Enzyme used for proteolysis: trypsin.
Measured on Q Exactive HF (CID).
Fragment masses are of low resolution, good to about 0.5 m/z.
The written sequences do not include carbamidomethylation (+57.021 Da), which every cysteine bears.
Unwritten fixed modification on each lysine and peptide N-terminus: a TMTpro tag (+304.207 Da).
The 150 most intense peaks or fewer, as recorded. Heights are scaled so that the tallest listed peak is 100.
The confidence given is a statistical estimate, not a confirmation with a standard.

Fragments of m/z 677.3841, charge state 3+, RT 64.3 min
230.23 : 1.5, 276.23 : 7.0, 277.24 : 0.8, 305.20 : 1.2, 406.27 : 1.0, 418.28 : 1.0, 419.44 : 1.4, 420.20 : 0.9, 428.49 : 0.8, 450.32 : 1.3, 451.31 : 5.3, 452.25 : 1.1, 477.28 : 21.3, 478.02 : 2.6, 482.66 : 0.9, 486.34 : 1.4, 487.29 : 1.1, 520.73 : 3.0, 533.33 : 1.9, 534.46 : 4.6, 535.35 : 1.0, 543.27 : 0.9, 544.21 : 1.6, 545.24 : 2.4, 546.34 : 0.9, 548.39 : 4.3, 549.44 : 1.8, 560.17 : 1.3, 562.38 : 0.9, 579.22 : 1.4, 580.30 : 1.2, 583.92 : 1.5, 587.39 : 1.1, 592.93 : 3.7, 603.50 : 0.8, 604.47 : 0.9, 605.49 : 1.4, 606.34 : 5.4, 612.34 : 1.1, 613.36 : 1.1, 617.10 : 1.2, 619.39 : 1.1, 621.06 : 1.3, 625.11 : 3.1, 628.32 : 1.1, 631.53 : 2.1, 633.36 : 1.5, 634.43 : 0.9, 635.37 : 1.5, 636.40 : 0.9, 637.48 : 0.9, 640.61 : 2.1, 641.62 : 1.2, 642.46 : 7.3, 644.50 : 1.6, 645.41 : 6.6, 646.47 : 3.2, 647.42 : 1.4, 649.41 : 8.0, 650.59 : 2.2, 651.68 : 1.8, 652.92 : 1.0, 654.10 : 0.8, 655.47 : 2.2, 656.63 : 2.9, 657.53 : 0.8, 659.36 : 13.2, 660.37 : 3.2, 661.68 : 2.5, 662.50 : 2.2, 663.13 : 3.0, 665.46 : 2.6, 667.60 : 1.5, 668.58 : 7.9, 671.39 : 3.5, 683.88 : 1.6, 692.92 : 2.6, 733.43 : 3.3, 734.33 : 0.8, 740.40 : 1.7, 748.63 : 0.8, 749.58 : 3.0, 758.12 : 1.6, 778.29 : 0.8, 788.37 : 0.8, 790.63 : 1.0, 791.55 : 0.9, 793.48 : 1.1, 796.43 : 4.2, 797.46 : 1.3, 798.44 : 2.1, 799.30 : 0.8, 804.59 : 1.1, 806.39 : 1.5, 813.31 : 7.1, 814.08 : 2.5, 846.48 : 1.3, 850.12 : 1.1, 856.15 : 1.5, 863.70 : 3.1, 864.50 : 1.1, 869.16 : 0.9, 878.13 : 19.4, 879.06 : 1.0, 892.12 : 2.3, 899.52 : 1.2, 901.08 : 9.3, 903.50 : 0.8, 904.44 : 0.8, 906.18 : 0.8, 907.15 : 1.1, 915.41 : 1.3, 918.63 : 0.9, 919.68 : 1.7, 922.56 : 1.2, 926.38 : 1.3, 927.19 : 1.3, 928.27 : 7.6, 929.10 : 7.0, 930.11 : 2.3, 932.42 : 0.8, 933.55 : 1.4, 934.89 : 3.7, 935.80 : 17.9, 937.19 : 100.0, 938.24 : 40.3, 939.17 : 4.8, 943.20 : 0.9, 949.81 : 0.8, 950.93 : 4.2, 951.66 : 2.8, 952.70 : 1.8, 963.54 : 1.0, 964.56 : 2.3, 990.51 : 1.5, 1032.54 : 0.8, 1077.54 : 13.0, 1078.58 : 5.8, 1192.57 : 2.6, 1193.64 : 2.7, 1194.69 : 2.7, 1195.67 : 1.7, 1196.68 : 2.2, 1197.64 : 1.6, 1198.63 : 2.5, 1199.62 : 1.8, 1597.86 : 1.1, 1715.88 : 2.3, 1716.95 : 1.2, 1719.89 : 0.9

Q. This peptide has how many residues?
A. 13 residues long.

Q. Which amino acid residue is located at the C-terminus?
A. It is arginine (R).

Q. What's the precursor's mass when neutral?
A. 2029.130 Da, obtained as 3 × (m/z − 1.00728).

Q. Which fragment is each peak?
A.
- y2 +TR, 276.23
- y6, 733.43
- y10, 1077.54
- y11 +D, 1192.57
- b3++ +TKD, 477.28
- b6++ +SGS, 592.93
- b7++ +I, 649.41
- b8++ +S, 692.92
- b9++ +L, 749.58
- b11++ +QE, 878.13
- b3-H2O, 935.80
- y6 isotope, 734.33
- y10 isotope, 1078.58

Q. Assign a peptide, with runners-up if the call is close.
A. TKDSGSISLQETR (prob. 98%)

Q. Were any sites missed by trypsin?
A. Uncut after K2; total 1.

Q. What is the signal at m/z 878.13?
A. m/z 878.13 is assigned as b11++, that is, the first 11 residues (TKDSGSISLQE), charge 2+.